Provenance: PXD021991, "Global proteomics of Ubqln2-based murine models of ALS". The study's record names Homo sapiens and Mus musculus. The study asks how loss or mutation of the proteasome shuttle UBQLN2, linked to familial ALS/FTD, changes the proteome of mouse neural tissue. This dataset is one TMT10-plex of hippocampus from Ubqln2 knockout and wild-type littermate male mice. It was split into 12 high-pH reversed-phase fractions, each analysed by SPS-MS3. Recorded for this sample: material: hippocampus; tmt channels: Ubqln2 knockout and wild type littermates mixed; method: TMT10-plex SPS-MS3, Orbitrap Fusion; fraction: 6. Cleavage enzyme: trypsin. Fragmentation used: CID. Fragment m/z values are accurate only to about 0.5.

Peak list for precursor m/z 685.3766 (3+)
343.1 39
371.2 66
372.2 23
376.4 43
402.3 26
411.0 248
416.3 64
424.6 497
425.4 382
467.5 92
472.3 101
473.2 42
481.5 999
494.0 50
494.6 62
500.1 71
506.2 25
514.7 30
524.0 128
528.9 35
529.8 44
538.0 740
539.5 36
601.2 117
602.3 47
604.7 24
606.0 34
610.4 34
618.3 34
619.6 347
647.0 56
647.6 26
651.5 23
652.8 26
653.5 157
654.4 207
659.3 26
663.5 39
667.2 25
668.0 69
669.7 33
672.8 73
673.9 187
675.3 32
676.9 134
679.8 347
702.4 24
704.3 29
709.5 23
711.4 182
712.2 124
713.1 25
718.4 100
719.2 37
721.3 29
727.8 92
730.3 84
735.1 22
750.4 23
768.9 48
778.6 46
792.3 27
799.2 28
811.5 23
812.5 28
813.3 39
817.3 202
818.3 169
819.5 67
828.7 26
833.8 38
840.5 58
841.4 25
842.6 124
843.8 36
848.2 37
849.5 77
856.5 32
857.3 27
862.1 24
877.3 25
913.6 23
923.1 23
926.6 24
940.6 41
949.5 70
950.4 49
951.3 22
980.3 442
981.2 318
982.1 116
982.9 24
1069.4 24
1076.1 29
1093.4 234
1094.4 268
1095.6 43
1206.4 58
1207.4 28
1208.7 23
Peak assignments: 371.2 is y3 +PVR, 601.2 is y5 +TE, 730.3 is y6 +E, 817.3 is y7 +S, 980.3 is y8 +Y, 1093.4 is y9 +I, 343.1 is b1 +(tmt)-L, 711.4 is b5, 424.6 is b6^2 +H, 538.0 is b8^2 +LI, 619.6 is b9^2 +Y, 727.8 is b11^2 +SE, 842.6 is b13^2 +TE, 718.4 is b11-H2O^2, 372.2 is y3 13C, 602.3 is y5 13C, 981.2 is y8 13C
Rank 1: (tmt)-LPVGDHLIYSETEPVR, probability 99%
Calculated mass: 2053.1047 Da
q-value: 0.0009
Source protein: Protein FAM13C (Fam13c, Q9DBR2)
Protein's organism: Mus musculus
Neutral mass: 2053.108 Da
Residues whose order the peaks leave open: P2-D5, T12-E13, P14-R16